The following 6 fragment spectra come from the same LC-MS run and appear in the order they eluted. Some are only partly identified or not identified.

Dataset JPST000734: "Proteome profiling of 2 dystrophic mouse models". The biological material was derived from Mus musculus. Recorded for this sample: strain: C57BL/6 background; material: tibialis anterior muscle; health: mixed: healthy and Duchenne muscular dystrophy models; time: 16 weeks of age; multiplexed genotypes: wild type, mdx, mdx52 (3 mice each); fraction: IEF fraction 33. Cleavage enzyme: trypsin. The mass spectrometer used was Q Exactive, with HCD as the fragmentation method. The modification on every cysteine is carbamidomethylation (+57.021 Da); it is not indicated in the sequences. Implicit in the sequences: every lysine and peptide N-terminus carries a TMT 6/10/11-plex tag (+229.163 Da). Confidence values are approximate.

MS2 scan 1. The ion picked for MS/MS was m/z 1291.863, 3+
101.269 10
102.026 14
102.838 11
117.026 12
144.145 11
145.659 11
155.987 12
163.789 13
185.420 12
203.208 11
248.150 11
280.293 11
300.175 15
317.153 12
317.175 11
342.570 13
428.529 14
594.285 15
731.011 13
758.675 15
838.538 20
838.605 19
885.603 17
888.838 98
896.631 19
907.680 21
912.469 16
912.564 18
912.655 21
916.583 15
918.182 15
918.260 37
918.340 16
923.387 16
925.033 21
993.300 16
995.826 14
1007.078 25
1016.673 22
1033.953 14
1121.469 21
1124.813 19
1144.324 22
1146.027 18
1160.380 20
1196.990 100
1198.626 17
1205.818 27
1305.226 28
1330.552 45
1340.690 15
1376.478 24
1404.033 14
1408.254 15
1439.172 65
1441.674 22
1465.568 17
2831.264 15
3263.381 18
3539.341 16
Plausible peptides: no reliable match

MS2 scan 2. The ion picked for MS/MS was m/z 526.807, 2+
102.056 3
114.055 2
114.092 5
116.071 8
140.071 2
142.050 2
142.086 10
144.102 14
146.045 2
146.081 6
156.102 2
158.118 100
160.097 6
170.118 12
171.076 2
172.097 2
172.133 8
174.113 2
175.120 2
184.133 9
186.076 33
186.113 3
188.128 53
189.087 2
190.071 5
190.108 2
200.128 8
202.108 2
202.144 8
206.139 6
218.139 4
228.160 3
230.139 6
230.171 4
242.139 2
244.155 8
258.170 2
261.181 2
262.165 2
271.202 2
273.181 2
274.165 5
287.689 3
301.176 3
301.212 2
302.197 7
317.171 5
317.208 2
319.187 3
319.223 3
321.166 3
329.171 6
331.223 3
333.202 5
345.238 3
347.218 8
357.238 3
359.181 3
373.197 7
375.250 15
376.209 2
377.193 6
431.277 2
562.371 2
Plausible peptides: no peptide assigned

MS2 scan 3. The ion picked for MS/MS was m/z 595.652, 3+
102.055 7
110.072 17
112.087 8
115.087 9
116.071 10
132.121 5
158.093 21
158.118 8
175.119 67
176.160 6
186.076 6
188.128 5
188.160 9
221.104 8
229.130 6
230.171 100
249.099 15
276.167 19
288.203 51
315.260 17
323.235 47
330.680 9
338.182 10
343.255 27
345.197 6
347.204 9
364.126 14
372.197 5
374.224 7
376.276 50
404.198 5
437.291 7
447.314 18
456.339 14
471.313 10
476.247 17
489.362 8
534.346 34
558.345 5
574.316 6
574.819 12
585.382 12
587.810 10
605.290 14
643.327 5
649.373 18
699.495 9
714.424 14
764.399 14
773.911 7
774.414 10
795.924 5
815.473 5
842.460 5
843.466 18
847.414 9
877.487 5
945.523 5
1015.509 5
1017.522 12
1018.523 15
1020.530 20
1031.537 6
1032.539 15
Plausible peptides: no confident match

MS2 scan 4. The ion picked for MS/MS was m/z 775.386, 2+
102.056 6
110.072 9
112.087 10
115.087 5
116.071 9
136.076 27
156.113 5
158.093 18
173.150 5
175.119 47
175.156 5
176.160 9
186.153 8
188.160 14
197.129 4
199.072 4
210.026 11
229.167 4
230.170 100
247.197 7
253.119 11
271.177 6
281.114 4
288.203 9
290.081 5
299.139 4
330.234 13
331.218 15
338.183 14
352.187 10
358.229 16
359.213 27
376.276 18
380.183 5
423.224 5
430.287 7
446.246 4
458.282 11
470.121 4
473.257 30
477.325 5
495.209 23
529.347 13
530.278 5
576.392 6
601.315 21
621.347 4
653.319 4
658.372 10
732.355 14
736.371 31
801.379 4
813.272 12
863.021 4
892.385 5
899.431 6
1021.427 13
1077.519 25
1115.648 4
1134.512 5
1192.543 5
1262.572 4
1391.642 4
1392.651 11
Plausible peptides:
  QDGAMCELQIR: very strong
Order not fixed by the main ion series: none
Assigned peaks:
102.056 6 immonium E
110.072 9 unknown
112.087 10 immonium R-NH3
115.087 5 unknown
116.071 9 unknown
136.076 27 unknown
156.113 5 unknown
158.093 18 y1-NH3
173.150 5 unknown
175.119 47 y1
175.156 5 unknown
176.160 9 unknown
186.153 8 unknown
188.160 14 unknown
197.129 4 unknown
199.072 4 unknown
210.026 11 unknown
229.167 4 unknown
230.170 100 whole tag
247.197 7 unknown
253.119 11 unknown
271.177 6 y2-NH3
281.114 4 unknown
288.203 9 y2
290.081 5 unknown
299.139 4 unknown
330.234 13 a1
331.218 15 unknown
338.183 14 unknown
352.187 10 unknown
358.229 16 b1
359.213 27 unknown
376.276 18 unknown
380.183 5 unknown
423.224 5 unknown
430.287 7 unknown
446.246 4 unknown
458.282 11 unknown
470.121 4 unknown
473.257 30 b2
477.325 5 unknown
495.209 23 unknown
529.347 13 y4
530.278 5 b3
576.392 6 unknown
601.315 21 b4
621.347 4 unknown
653.319 4 unknown
658.372 10 unknown
732.355 14 b5
736.371 31 unknown
801.379 4 unknown
813.272 12 unknown
863.021 4 unknown
892.385 5 b6
899.431 6 unknown
1021.427 13 b7
1077.519 25 y9
1115.648 4 unknown
1134.512 5 b8
1192.543 5 y10
1262.572 4 b9
1391.642 4 unknown
1392.651 11 unknown

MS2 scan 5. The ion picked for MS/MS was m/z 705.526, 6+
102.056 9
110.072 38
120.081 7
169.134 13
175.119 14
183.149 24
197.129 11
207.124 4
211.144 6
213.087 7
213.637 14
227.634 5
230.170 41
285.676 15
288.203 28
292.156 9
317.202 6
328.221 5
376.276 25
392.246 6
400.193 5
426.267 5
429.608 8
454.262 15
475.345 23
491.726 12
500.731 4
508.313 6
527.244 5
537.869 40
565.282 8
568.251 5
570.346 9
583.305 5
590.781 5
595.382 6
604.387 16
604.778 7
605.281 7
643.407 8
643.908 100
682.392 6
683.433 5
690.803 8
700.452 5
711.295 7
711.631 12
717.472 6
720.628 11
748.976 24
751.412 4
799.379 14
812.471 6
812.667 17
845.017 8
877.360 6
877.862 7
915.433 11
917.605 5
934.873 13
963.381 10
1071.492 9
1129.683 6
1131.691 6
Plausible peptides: not identified

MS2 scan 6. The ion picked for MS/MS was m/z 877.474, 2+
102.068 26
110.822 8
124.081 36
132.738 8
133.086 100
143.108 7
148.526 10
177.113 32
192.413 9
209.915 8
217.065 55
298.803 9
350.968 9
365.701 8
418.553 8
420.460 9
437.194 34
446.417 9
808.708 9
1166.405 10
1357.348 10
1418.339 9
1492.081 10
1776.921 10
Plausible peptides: no confident match